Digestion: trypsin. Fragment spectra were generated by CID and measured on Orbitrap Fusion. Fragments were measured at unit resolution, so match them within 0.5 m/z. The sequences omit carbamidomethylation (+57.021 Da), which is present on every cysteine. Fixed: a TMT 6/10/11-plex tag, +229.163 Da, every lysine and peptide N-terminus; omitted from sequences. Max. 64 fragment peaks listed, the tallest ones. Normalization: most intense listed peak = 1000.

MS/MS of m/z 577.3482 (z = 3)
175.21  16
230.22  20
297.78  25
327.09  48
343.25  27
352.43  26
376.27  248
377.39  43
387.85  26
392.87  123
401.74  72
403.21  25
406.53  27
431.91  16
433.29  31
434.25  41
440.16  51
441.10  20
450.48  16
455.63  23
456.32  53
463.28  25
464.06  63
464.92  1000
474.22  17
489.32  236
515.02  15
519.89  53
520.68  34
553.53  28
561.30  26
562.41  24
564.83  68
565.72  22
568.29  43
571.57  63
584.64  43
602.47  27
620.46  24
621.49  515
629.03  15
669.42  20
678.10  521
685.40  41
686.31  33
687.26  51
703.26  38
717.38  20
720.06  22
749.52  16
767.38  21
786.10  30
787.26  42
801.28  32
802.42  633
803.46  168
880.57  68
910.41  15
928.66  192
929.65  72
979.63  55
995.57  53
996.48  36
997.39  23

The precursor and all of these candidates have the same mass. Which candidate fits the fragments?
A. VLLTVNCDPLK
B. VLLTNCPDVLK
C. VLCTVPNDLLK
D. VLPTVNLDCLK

Answer: C (VLCTVPNDLLK). In terms of matched b and y ions, the counts are 2 for A, 4 for B, 9 for C and 2 for D.

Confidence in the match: 99%
Explained peaks: 376.27 -> y1+ | 489.32 -> y2+ | 928.66 -> y6+ | 464.92 -> y6++ | 703.26 -> b4+ | 802.42 -> b5+ | 401.74 -> b5++ | 621.49 -> b9++ | 678.10 -> b10++ | 685.40 -> b4-H2O+ | 392.87 -> b5-H2O++ | 377.39 -> y1+ isotope | 803.46 -> b5+ isotope | 929.65 -> y6+ isotope